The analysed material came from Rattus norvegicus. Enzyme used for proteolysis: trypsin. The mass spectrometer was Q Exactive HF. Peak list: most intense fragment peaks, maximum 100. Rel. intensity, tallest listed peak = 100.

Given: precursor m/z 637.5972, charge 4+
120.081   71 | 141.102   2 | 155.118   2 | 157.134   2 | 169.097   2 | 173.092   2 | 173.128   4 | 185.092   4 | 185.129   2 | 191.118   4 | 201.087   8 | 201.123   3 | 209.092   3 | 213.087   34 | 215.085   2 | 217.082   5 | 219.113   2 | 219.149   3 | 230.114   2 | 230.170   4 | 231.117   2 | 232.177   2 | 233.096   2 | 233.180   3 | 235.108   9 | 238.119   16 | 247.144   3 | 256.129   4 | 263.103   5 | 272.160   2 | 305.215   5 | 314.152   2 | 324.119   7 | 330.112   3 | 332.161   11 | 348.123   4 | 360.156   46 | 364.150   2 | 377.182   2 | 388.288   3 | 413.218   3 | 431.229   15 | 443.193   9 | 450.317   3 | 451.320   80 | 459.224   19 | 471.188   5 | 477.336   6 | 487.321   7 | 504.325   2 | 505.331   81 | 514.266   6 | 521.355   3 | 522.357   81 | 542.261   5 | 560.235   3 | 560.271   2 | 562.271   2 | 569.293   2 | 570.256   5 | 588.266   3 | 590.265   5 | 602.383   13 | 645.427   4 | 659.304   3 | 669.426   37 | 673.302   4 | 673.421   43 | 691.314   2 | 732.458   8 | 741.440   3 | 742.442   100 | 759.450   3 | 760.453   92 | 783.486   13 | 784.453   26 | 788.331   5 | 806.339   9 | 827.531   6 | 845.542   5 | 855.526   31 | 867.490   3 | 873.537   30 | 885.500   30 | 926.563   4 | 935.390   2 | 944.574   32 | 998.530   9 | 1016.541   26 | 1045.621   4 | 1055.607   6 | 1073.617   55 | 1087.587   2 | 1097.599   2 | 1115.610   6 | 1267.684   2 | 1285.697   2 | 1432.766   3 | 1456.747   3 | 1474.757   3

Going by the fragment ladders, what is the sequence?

The precursor has m/z 637.5972 and charge 4+, which gives a neutral mass of 2546.360 Da.

y ladder, starting at 19.018 for water plus a proton, read from the C-terminus:
y1 451.320: +432.302 = K(+304.21)
y2 522.357: +71.037 = A
y3 669.426: +147.069 = F
y4 784.453: +115.027 = D
y5 885.500: +101.047 = T
y6 1016.541: +131.041 = M
y7 1115.610: +99.069 = V
y ion 1474.757: +359.147 = an open gap
Last y ion to MH+: 1072.61 = an open gap

b-ion series, N-terminus onward, starting at 1.007 (a proton):
b2 505.331: +504.324 = tentatively L/I + S, or T + V, after taking off the terminal +304.21, order unknown
b3 602.383: +97.052 = P
b4 673.421: +71.038 = A
b5 760.453: +87.032 = S
b6 873.537: +113.084 = L/I
b7 944.574: +71.037 = A
b8 1073.617: +129.043 = E
b10 1285.697: +212.080 = tentatively D + P, order unknown
b11 1432.766: +147.069 = F

These steps get as far as <gap 504.324>PASLAE<gap 212.080>FVMTDFAK[TMTpro], leaving the gaps open. I and L are not distinguished.

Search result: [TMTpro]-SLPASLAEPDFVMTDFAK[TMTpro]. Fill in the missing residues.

[TMTpro]-SL weighs 504.323, for the gap of 504.324.
PD weighs 212.080, for the gap of 212.080.
The peptide's calculated mass is 2546.359 Da.

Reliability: 0.99
Peaks accounted for:
ion	m/z
y1	451.320
y2	522.357
y3	669.426
y4	784.453
y5	885.500
y6	1016.541
y7	1115.610
y10	1474.757
b2	505.331
b3	602.383
b4	673.421
b5	760.453
b6	873.537
b7	944.574
b8	1073.617
b10	1285.697
b11	1432.766
y5-H2O	867.490
y6-H2O	998.530
y7-H2O	1097.599
y10-H2O	1456.747
b2-H2O	487.321
b5-H2O	742.442
b6-H2O	855.526
b7-H2O	926.563
b8-H2O	1055.607
b10-H2O	1267.684
a2	477.336
a4	645.427
a5	732.458
a6	845.542
a8	1045.621
internal PA-CO	141.102
internal LA-CO	157.134
internal PA	169.097
internal AE-CO	173.092
internal SL-CO	173.128
internal PD-CO	185.092
internal LA	185.129
internal FA-CO	191.118
internal AE	201.087
internal SL	201.123
internal PD	213.087
internal MT-H2O	215.085
internal TD	217.082
internal FA	219.113
internal FV-CO	219.149
internal VM	231.117
internal MT	233.096
internal DF-CO	235.108
internal PAS-H2O	238.119
internal FV	247.144
internal PAS	256.129
internal DF	263.103
internal ASL	272.160
internal VMT-H2O	314.152
internal MTD-H2O	330.112
internal VMT	332.161
internal MTD	348.123
internal PDF	360.156
internal TDF	364.150
internal PDFV	459.224
internal PASLAE	569.293
internal PDFVM	590.265
internal PDFVMT	691.314
imm F	120.081
whole tag	305.215